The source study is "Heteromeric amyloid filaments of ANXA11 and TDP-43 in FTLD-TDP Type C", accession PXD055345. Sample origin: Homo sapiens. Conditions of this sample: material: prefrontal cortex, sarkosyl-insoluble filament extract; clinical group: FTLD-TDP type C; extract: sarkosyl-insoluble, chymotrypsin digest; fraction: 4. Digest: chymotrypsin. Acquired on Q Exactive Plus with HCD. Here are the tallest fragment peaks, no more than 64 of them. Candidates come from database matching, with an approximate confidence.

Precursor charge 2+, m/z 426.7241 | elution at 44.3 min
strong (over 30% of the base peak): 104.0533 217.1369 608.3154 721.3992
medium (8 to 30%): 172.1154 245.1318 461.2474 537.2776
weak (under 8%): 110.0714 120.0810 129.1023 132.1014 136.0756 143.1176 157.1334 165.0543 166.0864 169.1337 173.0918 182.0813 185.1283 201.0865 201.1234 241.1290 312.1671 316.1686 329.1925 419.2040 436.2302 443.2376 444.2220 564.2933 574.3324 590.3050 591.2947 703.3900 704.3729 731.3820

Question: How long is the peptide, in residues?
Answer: Residues: 7.

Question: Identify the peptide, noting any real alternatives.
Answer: MLATRNF, 0.99

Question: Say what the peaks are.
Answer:
- 104.0533: M immonium
- 120.0810: F immonium
- 157.1334: internal-LA-CO
- 166.0864: y1
- 173.0918: internal-AT
- 185.1283: internal-LA
- 217.1369: a2
- 245.1318: b2
- 316.1686: b3
- 329.1925: internal-ATR
- 419.2040: y3-NH3
- 436.2302: y3
- 443.2376: internal-ATRN
- 537.2776: y4
- 590.3050: y5-H2O
- 591.2947: y5-NH3
- 608.3154: y5
- 703.3900: y6-H2O
- 704.3729: y6-NH3
- 721.3992: y6

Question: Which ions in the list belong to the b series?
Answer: b2 and b3.

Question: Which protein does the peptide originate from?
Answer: Calcium/calmodulin-dependent protein kinase type II subunit beta (CAMK2B, Q13554), residues 308 to 314; the same sequence is also encoded elsewhere (other genes: 2).